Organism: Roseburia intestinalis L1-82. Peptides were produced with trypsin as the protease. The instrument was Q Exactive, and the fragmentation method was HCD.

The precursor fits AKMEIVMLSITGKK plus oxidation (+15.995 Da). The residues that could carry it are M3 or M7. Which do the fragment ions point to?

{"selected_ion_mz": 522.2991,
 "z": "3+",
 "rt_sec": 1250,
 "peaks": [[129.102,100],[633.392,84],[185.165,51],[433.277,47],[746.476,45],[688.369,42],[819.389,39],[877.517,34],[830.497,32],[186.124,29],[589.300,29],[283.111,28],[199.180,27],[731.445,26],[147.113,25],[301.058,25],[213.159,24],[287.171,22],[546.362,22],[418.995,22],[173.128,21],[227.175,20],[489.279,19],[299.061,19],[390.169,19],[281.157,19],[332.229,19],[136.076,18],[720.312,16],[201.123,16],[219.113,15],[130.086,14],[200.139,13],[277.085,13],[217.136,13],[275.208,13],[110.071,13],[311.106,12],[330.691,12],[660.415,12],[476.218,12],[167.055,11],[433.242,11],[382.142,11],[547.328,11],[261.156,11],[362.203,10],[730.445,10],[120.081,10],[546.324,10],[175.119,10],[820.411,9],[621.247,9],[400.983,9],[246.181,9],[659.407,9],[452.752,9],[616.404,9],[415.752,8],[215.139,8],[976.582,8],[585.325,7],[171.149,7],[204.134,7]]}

M3 fits b_5 at 589.300, b_6 at 688.369 and y_8 at 877.517; the alternative, M7, fails to. Assigned site M3: AKM[+15.9949]EIVMLSITGKK.

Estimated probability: 0.99
Ion assignments:
m/z 129.102: y_1-H2O
m/z 633.392: y_6
m/z 433.277: y_4
m/z 746.476: y_7
m/z 688.369: b_6
m/z 877.517: y_8
m/z 589.300: b_5
m/z 147.113: y_1
m/z 287.171: int. TGK
m/z 546.362: y_5
m/z 390.169: int. M[+15.9949]EI
m/z 332.229: y_3
m/z 130.086: y_1-NH3
m/z 200.139: b_2
m/z 275.208: y_2
m/z 476.218: b_4
m/z 976.582: y_9